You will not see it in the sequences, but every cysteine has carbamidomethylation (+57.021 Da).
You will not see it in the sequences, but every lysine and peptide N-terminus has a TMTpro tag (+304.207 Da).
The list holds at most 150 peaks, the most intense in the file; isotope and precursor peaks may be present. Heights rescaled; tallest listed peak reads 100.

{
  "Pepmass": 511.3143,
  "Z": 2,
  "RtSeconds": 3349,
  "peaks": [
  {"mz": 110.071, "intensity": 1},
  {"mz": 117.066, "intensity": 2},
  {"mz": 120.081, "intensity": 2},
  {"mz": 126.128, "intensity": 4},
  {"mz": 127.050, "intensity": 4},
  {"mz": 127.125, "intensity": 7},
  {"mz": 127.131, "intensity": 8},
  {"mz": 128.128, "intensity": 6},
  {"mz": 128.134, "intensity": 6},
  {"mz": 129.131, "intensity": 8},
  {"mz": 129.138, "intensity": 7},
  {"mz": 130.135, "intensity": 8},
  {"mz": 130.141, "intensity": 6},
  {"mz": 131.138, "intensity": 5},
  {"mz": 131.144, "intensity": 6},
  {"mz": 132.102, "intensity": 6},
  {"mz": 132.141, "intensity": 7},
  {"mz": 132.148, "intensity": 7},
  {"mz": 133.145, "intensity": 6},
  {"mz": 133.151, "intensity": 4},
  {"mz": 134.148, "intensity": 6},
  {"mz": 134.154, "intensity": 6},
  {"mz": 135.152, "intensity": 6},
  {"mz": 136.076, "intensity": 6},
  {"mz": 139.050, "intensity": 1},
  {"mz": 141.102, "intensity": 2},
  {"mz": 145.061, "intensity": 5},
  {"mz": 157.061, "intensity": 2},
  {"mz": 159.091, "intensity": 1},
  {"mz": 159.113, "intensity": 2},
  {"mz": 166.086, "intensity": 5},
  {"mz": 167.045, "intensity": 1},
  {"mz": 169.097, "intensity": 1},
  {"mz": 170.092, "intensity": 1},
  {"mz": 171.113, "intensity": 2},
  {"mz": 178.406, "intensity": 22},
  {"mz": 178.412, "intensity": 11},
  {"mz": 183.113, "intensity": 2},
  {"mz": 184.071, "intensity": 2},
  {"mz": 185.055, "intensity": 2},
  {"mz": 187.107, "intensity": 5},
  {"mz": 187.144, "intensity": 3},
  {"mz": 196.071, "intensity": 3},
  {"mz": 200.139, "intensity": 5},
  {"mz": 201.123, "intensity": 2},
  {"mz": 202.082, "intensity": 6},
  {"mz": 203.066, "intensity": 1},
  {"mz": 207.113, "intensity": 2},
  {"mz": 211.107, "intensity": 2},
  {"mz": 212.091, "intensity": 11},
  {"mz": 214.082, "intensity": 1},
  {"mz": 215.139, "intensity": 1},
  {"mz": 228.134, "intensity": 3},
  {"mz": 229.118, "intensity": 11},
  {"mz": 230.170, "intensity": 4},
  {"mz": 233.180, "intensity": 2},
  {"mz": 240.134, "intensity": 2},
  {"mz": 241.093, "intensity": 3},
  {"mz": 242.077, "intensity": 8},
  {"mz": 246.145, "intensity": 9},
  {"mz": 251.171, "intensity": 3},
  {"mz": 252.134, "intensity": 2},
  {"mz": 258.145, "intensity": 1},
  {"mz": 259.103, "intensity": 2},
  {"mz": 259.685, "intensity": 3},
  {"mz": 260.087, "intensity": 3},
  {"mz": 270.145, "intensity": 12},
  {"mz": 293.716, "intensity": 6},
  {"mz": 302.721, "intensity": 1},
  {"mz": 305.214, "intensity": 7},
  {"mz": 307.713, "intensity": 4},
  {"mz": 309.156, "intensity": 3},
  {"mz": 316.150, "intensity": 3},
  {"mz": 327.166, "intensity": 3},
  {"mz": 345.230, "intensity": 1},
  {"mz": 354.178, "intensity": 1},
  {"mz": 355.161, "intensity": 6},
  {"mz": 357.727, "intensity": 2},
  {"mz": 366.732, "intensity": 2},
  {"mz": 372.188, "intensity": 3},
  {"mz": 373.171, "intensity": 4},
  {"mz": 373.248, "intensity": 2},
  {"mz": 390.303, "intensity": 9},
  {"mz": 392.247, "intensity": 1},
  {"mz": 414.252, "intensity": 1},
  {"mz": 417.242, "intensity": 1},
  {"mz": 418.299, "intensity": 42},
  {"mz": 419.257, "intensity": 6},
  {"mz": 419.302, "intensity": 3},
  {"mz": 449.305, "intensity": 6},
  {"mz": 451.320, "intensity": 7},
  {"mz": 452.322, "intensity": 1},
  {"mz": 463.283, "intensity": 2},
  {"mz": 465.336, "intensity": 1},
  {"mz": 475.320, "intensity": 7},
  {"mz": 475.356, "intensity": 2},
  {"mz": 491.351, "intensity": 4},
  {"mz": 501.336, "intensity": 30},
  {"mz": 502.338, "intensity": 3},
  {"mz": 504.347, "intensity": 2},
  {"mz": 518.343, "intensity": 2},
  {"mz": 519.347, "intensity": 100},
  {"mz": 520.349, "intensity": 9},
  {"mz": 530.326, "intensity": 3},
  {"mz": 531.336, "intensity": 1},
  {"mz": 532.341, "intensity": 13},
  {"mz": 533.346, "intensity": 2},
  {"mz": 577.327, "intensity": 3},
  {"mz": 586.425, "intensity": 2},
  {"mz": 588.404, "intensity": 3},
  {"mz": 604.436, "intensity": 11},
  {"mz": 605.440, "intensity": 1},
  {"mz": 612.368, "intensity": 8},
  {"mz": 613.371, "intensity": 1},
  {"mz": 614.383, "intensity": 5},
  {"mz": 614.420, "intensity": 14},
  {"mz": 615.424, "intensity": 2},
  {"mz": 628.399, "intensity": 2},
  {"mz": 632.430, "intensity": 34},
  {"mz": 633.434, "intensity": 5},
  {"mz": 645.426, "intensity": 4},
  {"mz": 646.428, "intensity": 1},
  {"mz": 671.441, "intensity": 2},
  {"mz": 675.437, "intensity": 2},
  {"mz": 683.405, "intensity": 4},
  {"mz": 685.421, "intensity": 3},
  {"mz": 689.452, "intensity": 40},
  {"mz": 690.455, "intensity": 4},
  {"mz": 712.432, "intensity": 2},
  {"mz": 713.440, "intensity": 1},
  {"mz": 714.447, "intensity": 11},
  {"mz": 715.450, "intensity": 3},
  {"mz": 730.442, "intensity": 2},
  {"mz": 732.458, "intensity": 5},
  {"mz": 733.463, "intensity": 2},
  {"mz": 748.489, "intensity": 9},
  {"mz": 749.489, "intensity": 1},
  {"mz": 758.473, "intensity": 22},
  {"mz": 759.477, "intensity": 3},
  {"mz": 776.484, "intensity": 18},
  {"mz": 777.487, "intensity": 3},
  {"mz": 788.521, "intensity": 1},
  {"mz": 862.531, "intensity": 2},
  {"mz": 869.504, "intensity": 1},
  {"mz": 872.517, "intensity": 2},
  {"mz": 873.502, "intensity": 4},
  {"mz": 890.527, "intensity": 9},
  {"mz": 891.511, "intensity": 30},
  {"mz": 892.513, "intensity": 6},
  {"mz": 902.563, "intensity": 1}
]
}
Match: LTIGSNL
Conf.: 0.98
Competing matches: nothing close
Molecular formula: C39[13C]7H81N9[15N]2O14; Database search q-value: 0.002; Neutral mass: 1020.614 Da; Termini: one end was not made by the enzyme; Stretches of unproven order: none
Fragment ions: 117.066: int. GS-CO, 126.128: reporter ion, 127.050: int. GS-H2O, 127.125: reporter ion, 127.131: reporter ion, 128.128: reporter ion, 128.134: reporter ion, 129.131: reporter ion, 129.138: reporter ion, 130.135: reporter ion, 130.141: reporter ion, 131.138: reporter ion, 131.144: reporter ion, 132.141: reporter ion, 132.148: reporter ion, 133.145: reporter ion, 133.151: reporter ion, 134.148: reporter ion, 134.154: reporter ion, 135.152: reporter ion, 145.061: int. GS, 171.113: int. IG, 184.071: int. SN-H2O, 187.144: int. TI-CO, 202.082: int. SN, 215.139: int. TI, 228.134: y2-H2O, 229.118: y2-NH3, 240.134: int. IGS-H2O, 241.093: int. GSN-H2O, 246.145: y2, 258.145: int. IGS, 259.103: int. GSN, 305.214: tag ion, 316.150: y3-NH3, 372.188: y4-H2O, 373.171: y4-NH3, 390.303: a1, 418.299: b1, 419.302: b1 isotope, 491.351: a2, 501.336: b2-H2O, 502.338: b2-H2O isotope, 519.347: b2, 520.349: b2 isotope, 604.436: a3, 605.440: a3 isotope, 614.420: b3-H2O, 615.424: b3-H2O isotope, 632.430: b3, 633.434: b3 isotope, 671.441: b4-H2O, 689.452: b4, 690.455: b4 isotope, 748.489: a5, 749.489: a5 isotope, 758.473: b5-H2O, 759.477: b5-H2O isotope, 776.484: b5, 777.487: b5 isotope, 862.531: a6, 872.517: b6-H2O, 873.502: b6-NH3, 890.527: b6

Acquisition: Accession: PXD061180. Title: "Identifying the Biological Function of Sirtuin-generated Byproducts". The sample was taken from Homo sapiens. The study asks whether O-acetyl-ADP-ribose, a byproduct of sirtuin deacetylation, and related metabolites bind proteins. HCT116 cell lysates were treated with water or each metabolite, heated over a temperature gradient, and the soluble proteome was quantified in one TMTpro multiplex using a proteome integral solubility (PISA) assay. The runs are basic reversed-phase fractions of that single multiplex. Sample conditions: strain: HCT116; material: cell lysate; extract: soluble fraction after 48-58 °C heat gradient; multiplexed treatments: water control, O-acetyl-ADP-ribose, ADP-ribose, nicotinamide, NAD, AMP (1 mM each). The proteins had been digested by trypsin. Instrument and fragmentation method: Orbitrap Fusion Lumos, HCD.